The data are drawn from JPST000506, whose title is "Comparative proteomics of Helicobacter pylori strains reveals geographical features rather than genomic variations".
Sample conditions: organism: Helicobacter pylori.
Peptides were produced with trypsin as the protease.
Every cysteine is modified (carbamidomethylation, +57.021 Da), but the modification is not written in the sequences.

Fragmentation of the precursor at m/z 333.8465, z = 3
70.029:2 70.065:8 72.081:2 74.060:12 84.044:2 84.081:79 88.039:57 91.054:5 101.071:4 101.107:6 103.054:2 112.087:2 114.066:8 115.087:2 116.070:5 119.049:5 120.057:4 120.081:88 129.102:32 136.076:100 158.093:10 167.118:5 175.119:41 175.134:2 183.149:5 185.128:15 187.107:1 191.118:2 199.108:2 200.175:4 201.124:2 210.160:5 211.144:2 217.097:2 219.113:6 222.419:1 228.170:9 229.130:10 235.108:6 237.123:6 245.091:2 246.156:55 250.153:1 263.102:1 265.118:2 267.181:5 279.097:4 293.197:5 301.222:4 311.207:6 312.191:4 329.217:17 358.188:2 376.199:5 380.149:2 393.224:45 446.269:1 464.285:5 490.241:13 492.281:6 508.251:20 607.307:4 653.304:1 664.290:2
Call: KVTYDFAR - 99%
Calculated monoisotopic mass: 998.5185 Da; Mass error: -0.9 ppm; Explained intensity: 83%; Cleavages seen: 6 of 7; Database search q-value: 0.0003; Protein: Isocitrate dehydrogenase [NADP] (icd, P56063); Organism: Helicobacter pylori; Stretches of unproven order: K1-V2
Ion assignments:
175.119	y1
246.156	y2
393.224	y3
508.251	y4
228.170	b2
329.217	b3
492.281	b4
607.307	b5
158.093	y1-NH3
229.130	y2-NH3
376.199	y3-NH3
490.241	y4-H2O
653.304	y5-H2O
210.160	b2-H2O
211.144	b2-NH3
311.207	b3-H2O
312.191	b3-NH3
101.107	a1
200.175	a2
301.222	a3
464.285	a4
191.118	int. FA-CO
201.124	int. VT
219.113	int. FA
235.108	int. DF-CO
237.123	int. TY-CO
263.102	int. DF
265.118	int. TY
279.097	int. YD
72.081	imm V
74.060	imm T
84.081	imm K-NH3
88.039	imm D
112.087	imm R-NH3
120.081	imm F
136.076	imm Y